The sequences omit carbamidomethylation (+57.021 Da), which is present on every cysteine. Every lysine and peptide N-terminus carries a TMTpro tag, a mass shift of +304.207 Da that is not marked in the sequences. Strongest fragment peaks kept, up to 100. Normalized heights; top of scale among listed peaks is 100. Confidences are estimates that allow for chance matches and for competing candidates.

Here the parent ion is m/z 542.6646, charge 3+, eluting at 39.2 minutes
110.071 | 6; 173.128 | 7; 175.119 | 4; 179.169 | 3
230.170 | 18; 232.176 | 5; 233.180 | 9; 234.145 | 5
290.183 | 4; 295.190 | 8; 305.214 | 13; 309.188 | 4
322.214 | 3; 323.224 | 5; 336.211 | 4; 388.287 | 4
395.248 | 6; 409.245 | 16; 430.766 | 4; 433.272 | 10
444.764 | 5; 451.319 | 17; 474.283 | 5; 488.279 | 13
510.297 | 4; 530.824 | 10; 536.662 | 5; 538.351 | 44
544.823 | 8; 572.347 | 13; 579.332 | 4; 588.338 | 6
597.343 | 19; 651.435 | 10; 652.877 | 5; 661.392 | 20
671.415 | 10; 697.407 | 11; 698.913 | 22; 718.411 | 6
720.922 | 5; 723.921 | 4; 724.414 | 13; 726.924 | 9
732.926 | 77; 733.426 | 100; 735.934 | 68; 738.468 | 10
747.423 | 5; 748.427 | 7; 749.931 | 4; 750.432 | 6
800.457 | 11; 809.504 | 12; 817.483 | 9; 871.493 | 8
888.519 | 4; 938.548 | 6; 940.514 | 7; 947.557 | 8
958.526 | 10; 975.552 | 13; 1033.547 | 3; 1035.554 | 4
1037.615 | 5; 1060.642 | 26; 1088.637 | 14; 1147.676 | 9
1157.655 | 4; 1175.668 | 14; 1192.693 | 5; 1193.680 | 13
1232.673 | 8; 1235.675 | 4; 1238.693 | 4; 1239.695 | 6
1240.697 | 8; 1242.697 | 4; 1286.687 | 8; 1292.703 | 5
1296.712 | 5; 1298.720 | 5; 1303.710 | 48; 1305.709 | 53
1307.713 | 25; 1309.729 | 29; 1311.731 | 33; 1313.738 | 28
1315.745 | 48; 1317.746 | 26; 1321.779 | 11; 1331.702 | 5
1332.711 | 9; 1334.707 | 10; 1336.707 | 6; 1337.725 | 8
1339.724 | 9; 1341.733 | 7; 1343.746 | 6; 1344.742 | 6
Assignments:
451.319 → y1+
538.351 → y2+
651.435 → y3+
738.468 → y4+
809.504 → y5+
938.548 → y6+
1037.615 → y7+
433.272 → b1+
295.190 → b2++
817.483 → b4+
409.245 → b4++
888.519 → b5+
444.764 → b5++
975.552 → b6+
488.279 → b6++
1088.637 → b7+
544.823 → b7++
1175.668 → b8+
588.338 → b8++
572.347 → b2-NH3+
671.415 → b3-NH3+
336.211 → b3-NH3++
800.457 → b4-NH3+
871.493 → b5-NH3+
958.526 → b6-NH3+
1157.655 → b8-H2O+
579.332 → b8-H2O++
947.557 → a6+
1060.642 → a7+
1147.676 → a8+
536.662 → prec-H2O+++
305.214 → whole tag
What it could be:
1. QRVEASISK: 99%
Formula: C58[13C]14H126N16[15N]4O21
Monoisotopic mass: 1624.9757 Da
Explained intensity: 27%
Neutral mass: 1624.972 Da
Order taken from the database: none

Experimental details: The sample was prepared from Homo sapiens. Enzymatic digestion was performed using trypsin. Run on Orbitrap Exploris 480, fragmented with HCD.